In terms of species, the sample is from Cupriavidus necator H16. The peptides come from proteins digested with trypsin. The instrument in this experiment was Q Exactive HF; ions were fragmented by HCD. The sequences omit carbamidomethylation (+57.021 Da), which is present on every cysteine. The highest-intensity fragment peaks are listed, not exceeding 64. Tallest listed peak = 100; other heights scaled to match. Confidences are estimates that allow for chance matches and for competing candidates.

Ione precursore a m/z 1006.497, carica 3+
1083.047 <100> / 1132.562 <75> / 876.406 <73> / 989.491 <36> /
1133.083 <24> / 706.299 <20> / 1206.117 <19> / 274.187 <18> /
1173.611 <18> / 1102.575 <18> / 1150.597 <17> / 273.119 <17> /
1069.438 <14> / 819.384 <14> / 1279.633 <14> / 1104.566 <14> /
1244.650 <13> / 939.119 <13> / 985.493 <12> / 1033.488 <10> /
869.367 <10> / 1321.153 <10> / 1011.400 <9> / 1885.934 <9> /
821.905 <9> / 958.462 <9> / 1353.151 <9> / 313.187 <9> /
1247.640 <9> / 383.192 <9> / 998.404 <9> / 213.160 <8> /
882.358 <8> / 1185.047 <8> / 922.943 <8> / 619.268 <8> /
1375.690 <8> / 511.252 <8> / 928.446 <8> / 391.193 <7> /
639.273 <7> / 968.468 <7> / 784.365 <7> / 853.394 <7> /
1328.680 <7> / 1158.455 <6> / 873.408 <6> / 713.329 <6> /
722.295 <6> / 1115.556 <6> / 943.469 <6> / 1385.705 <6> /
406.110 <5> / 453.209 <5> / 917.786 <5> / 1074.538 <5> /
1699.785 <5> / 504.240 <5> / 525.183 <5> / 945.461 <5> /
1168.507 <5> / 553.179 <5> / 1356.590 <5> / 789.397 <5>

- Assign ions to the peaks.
  1132.562 b10, 876.406 y8, 989.491 y9, 706.299 y6, 274.187 y2, 1173.611 y11, 1102.575 y10, 819.384 y7, 1104.566 a10, 1244.650 y12, 1033.488 b9, 1885.934 y19, 821.905 b16²⁺, 958.462 b19²⁺, 383.192 int. PVGE, 922.943 b18²⁺, 619.268 y5, 1375.690 y13, 511.252 int. PVGEGA, 1328.680 b12, 943.469 y19²⁺, 1385.705 b13, 504.240 y4

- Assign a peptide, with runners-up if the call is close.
  FRAQAMQEAVPVGEGAMAAILGLSDDDVR - 0.99

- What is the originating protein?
  Malonyl CoA-acyl carrier protein transacylase (fabD, Q0K8M0), residues 114 to 142.